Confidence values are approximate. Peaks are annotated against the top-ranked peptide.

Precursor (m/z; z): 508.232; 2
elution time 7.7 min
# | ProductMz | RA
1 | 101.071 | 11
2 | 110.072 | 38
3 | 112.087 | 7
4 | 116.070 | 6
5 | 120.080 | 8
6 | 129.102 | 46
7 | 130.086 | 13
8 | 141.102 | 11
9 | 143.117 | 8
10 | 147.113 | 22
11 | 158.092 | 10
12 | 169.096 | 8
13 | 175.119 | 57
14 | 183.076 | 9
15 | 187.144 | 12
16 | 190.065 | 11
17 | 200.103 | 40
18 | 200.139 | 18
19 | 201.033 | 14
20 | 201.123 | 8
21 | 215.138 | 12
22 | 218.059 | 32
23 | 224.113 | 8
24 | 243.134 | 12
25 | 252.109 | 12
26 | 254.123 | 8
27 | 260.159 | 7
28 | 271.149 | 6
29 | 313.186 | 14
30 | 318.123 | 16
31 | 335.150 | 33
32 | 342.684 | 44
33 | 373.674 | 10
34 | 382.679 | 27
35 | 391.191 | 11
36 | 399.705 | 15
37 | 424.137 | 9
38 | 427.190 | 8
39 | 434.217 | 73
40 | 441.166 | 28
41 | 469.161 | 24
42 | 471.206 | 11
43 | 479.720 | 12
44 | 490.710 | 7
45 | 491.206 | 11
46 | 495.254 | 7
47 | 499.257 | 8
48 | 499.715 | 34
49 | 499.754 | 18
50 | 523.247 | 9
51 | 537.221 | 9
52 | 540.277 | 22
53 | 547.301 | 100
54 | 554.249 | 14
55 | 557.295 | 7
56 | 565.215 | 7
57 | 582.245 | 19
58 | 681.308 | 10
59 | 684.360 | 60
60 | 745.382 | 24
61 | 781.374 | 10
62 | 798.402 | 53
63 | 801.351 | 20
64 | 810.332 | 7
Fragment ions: 547.30 -> y4; 434.22 -> y3; 684.36 -> y5; 175.12 -> y1; 798.40 -> y6; 342.68 -> y5²⁺; 110.07 -> Imm-H; 499.72 -> parent-NH3²⁺; 335.15 -> y2; 218.06 -> b2; 441.17 -> a4; 469.16 -> b4; 582.25 -> b5; 318.12 -> y2-NH3; 399.71 -> y6²⁺; 554.25 -> a5; 479.72 -> y7²⁺; 252.11 -> int(NH); 391.19 -> y6-NH3²⁺; 190.07 -> a2; 471.21 -> y7-NH3²⁺; 781.37 -> y6-NH3; 158.09 -> y1-NH3; 681.31 -> b6; 224.11 -> int(NH-CO); 565.22 -> b5-NH3; 112.09 -> Imm-R-NH3
Best hit: GC(cam)NHLVC(cam)R (99%)
Modifications: carbamidomethylation on C2 and carbamidomethylation on C7; Elemental formula: C39H66N16O12S2; Calculated mass: 1014.4488 Da; Explained intensity: 60%; Bonds covered: 7 of 7; Observed mass: 1014.449 Da; Stretches of unproven order: none

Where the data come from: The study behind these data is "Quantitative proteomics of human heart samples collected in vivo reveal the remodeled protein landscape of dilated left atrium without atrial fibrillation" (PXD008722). Sampled organism(s): Homo sapiens. Recorded for this sample: material: right atrium biopsy; clinical group: mitral valve regurgitation; fraction: 9. Proteolysis was carried out with trypsin. Recorded with HCD fragmentation (instrument: Q Exactive).